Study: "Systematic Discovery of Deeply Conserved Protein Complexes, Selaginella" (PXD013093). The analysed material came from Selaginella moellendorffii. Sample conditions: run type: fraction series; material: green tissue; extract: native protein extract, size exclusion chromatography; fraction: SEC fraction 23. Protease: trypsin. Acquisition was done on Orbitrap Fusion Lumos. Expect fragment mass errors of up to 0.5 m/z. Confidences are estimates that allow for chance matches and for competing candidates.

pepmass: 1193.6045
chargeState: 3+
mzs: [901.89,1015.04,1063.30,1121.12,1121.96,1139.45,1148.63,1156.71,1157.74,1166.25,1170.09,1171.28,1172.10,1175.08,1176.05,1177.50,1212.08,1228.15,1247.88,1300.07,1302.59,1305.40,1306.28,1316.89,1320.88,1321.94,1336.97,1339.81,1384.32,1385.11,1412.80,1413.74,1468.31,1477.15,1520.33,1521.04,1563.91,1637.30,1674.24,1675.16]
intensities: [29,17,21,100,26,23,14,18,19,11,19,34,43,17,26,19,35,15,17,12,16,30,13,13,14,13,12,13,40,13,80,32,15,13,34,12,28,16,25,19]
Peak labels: 901.89 y17²⁺; 1015.04 y19²⁺; 1121.12 y21²⁺ or y32³⁺; 1166.25 b22²⁺; 1172.10 y22²⁺; 1228.15 y23²⁺; 1384.32 y26²⁺; 1412.80 y27²⁺; 1477.15 y28²⁺; 1520.33 y29²⁺; 1563.91 y30²⁺; 1637.30 y31²⁺
Putative peptide: M(ox)ASFSSQGPNTLTPDILKPDITGPGMN(deam)ILAAFTR (70%)